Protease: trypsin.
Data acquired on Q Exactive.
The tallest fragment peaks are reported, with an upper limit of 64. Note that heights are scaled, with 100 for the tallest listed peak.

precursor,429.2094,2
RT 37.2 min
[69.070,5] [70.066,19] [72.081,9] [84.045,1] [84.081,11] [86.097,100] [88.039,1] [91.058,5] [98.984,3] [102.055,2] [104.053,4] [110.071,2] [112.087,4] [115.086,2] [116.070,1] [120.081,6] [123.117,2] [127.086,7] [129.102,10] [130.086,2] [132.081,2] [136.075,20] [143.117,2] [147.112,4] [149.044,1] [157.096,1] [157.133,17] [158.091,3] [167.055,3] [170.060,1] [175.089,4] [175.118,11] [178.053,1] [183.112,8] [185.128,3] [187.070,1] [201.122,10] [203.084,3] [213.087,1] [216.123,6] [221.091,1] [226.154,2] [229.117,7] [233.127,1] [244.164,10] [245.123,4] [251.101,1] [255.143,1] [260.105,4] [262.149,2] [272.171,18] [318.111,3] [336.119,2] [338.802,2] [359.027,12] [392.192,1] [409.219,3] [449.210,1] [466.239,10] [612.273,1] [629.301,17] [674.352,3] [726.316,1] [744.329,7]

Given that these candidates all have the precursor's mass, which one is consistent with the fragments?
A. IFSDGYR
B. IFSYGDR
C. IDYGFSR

Answer: C, IDYGFSR.

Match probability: 0.99
Assignments: 86.097 -> Imm-L/I; 136.075 -> Imm-Y; 629.301 -> y5; 175.118 -> y1; 201.122 -> a2; 466.239 -> y4; 744.329 -> y6; 229.117 -> b2; 120.081 -> Imm-F; 245.123 -> y2-NH3; 112.087 -> Imm-R-NH3; 158.091 -> y1-NH3; 409.219 -> y3; 336.119 -> internal DYG; 262.149 -> y2; 88.039 -> Imm-D; 392.192 -> y3-NH3; 221.091 -> internal YG; 612.273 -> y5-NH3; 726.316 -> y6-H2O